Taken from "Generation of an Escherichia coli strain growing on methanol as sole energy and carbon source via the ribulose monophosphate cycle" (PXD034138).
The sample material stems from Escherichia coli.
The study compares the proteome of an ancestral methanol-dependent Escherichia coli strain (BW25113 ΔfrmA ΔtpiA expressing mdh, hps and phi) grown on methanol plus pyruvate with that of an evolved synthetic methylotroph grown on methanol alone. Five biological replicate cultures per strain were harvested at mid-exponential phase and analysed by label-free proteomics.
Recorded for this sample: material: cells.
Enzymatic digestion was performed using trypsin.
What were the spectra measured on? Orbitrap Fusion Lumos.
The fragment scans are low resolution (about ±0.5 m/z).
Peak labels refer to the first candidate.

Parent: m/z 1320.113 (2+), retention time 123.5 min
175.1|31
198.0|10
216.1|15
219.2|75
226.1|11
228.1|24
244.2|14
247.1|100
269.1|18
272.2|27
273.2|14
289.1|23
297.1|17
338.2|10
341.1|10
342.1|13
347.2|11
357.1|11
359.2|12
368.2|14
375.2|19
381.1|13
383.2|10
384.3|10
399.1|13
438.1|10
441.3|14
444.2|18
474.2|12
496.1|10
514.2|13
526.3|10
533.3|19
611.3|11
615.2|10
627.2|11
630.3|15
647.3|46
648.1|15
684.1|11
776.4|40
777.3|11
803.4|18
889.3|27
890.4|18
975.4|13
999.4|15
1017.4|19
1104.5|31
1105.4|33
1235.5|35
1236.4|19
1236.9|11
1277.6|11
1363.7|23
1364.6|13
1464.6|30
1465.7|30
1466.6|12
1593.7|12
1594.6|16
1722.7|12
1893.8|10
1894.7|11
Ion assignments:
m/z 247.1: b2
m/z 219.2: a2
m/z 647.3: y5
m/z 776.4: y6
m/z 1235.5: y10
m/z 1104.5: y9
m/z 175.1: y1
m/z 1464.6: y12
m/z 1465.7: y12 13C
m/z 272.2: y2-17
m/z 889.3: y7 or a9
m/z 289.1: y2
m/z 1363.7: y11
m/z 533.3: y4
m/z 1236.4: y10 13C
m/z 1017.4: y8
m/z 803.4: b8
m/z 999.4: y8-18
m/z 630.3: y5-17
m/z 648.1: y5 13C
m/z 1364.6: y11 13C
m/z 474.2: b4
m/z 1593.7: y13
m/z 1722.7: y14
m/z 1894.7: y16 13C
m/z 777.3: y6 13C
m/z 1893.8: y16
m/z 384.3: y3-18
m/z 615.2: b6-17
Hits:
* VFVQSANGNEETQMSQIENMINR, probability 98%
Mods: none; Molecular formula: C108H175N33O40S2; Theoretical neutral mass: 2638.2115 Da; Cleavages seen: 16 of 22; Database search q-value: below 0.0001; From protein: D-xylose-binding periplasmic protein (xylF, P37387); Residues: 58-80; Taxon: Escherichia coli; Observed mass: 2638.211 Da; Residues whose order the peaks leave open: V1-F2, V3-Q4, S5-N7, Q16-I17, M20-I21